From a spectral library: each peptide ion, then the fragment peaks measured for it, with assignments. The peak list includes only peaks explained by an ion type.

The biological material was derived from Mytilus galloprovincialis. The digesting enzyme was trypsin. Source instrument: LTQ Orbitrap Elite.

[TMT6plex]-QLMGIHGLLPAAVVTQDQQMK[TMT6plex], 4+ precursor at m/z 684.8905
101.071	89	imm(Q)
110.072	727	imm(H)
230.172	999	intact tag
240.136	242	internal-PAA
308.173	55	internal-GIH
339.205	71	internal-PAAV
376.278	525	y1
455.265	181	b6(2+)
471.316	67	b2
507.319	249	y2
635.380	146	y3
659.377	222	b4
744.471	108	a5
746.413	198	y4-NH3
772.466	344	b5
878.464	58	y5
966.544	580	b7
1079.624	613	b8
1192.710	490	b9
Est. probability: 99%

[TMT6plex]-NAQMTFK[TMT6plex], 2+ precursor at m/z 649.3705
101.071	39	imm(Q)
120.081	60	imm(F)
230.170	999	intact tag
316.218	163	a1
344.212	402	b1
376.275	259	y1
387.255	175	a2
415.250	194	b2
515.314	88	a3
523.343	172	y2
526.278	43	b3-NH3
543.308	471	b3
624.391	185	y3
646.354	64	a4
674.347	154	b4
755.434	135	y4
775.395	123	b5
883.485	92	y5
954.524	54	y6
Est. probability: 99%

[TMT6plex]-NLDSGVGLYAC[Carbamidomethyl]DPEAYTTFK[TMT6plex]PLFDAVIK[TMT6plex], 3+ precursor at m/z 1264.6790
136.076	173	imm(Y)
230.171	999	intact tag
298.140	102	internal-PEA
316.219	50	a1
334.142	41	internal-FDA
334.177	46	internal-GLY
344.214	339	b1
347.101	73	internal-AC[Carbamidomethyl]D
376.276	252	y1
429.303	99	a2
457.299	124	b2
473.238	83	internal-PLFD
489.360	209	y2
544.276	75	internal-PLFDA
572.325	452	b3
588.429	65	y3
643.344	81	internal-PLFDAV
659.356	137	b4
659.466	244	y4
716.378	351	b5
774.494	72	y5
787.453	185	a6
815.447	275	b6
872.469	518	b7
921.558	90	y6
957.554	160	a8
985.552	361	b8
1120.616	44	a9
1131.700	450	y8
1148.614	230	b9
1219.651	155	b10
1494.719	310	b12
Est. probability: 99%

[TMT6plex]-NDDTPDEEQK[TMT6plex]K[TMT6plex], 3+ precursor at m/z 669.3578
230.169	999	intact tag
316.216	61	a1
344.212	95	b1
376.274	187	y1
459.239	242	b2
574.264	584	b3
647.316	64	a4
675.311	227	b4
733.526	40	y2
861.584	73	y3
887.391	225	b6
1145.474	49	b8
1331.757	272	y7
1432.791	68	y8
Est. probability: 99%

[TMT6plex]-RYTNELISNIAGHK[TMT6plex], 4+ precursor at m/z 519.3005
110.071	304	imm(H)
136.076	23	imm(Y)
167.093	63	internal-GH-CO
183.113	21	internal-IS-H2O
195.088	62	internal-GH
201.124	23	internal-IS
202.082	63	internal-SN
230.170	403	intact tag
266.126	21	internal-AGH
285.682	41	y3(2+)
376.275	671	y1
513.335	433	y2
570.356	424	y3
633.359	31	b3-NH3
641.393	335	y4
747.398	43	b4-NH3
764.423	59	b4
865.469	395	a5
876.441	125	b5-NH3
893.468	940	b5
978.560	261	a6
989.524	66	b6-NH3
1006.551	999	b6
1091.641	135	a7
1119.636	399	b7
1178.672	24	a8
1188.657	333	b8-H2O
1206.658	242	b8
1292.719	93	a9
1302.703	93	b9-H2O
1320.716	381	b9
Est. probability: 99%